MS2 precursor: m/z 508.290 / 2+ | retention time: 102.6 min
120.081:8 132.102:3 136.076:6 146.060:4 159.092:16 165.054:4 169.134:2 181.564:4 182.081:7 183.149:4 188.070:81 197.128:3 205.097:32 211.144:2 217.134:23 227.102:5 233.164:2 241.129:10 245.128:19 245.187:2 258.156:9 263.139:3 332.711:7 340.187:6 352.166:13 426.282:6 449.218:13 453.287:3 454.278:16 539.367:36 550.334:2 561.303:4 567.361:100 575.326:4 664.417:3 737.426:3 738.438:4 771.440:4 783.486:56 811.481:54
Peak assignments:
y1	205.097
y2	352.166
y3	449.218
b2	258.156
b4	454.278
b5	567.361
b6	664.417
b6 2+	332.711
b7	811.481
b2-NH3	241.129
b5-NH3	550.334
a4	426.282
a5	539.367
a7	783.486
int PV-CO	169.134
int LP-CO	183.149
int PV	197.128
int LP	211.144
int PF-CO	217.134
int PF	245.128
imm(F)	120.081
imm(W)	159.092
Top candidate: TRPVLPFW
Reliability: confident, 99%
Not ruled out: nothing close
Mods: none | Elemental formula: C51H74N12O10 | Calculated monoisotopic mass: 1014.5651 Da | Bond coverage: 5 of 7 | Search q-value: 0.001 | Protein: Sterol 26-hydroxylase, mitochondrial (CYP27A1, Q02318) | Species: Homo sapiens | Precursor neutral mass: 1014.565 Da | Residues whose order the peaks leave open: T1-R2, P3-V4

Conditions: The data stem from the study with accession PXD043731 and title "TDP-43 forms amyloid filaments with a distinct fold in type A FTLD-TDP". Sampled organism(s): Homo sapiens. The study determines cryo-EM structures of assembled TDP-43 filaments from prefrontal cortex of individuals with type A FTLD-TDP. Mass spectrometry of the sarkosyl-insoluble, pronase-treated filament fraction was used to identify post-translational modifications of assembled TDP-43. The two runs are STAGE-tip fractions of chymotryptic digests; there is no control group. The digest was prepared with chymotrypsin. Spectra from Orbitrap Eclipse, fragmentation method HCD.